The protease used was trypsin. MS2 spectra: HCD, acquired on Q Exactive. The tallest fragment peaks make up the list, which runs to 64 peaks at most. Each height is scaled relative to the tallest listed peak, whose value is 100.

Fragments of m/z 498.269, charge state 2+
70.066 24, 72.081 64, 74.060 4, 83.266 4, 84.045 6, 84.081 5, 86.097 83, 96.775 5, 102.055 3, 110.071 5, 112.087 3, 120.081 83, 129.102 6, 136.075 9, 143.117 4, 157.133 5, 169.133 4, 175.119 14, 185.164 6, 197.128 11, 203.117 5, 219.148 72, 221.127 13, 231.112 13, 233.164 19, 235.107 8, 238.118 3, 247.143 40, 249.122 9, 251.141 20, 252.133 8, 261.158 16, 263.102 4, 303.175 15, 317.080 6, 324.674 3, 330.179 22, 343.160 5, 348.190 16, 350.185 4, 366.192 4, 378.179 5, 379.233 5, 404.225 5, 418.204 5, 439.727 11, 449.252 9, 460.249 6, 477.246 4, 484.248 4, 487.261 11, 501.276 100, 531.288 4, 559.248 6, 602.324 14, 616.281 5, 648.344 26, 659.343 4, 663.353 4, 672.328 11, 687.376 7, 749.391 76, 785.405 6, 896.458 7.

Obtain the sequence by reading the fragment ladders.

For the precursor at m/z 498.269 in charge state 2+, the neutral mass is 994.523 Da.

Here is the y series, read from the C-terminus and starting from water plus a proton (19.018):
y1 175.119: +156.101 = R
y? 303.175: +128.056 = a gap (could be Q, or A + G, in either order)
y? 404.225: +101.050 = T
y? 501.276: +97.051 = P
y? 648.344: +147.068 = F
y? 749.391: +101.047 = T
y? 896.458: +147.067 = F
From the last y ion to the whole peptide (MH+): 99.07 = V

The b ions, taken from the N-terminus, build up from a proton (1.007):
b2 247.143: +246.136 = a gap (could be F + V, in either order)
b3 348.190: +101.047 = T

Putting the steps together: VFTFPT[128.056 Da]R. This is not a full sequence.

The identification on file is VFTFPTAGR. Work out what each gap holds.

128.056 = AG (calculated 128.059)
Its calculated mass is 994.524 Da, and the precursor gives 994.523.

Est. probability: 99%
Peak annotations: imm. P = 70.066 | imm. V = 72.081 | imm. T = 74.060 | imm. R-NH3 = 112.087 | imm. F = 120.081 | y1+ = 175.119 | a2+ = 219.148 | int(FT-CO) = 221.127 | int(FT-H2O) = 231.112 | b2+ = 247.143 | int(FT) = 249.122 | y5++ = 251.141 | y3+ = 303.175 | y6++ = 324.674 | b3-H2O+ = 330.179 | b3+ = 348.190 | y7-H2O++ = 366.192 | y4+ = 404.225 | y8-H2O++ = 439.727 | b4-H2O+ = 477.246 | y5-NH3+ = 484.248 | y5+ = 501.276 | y6+ = 648.344 | y7+ = 749.391 | y8+ = 896.458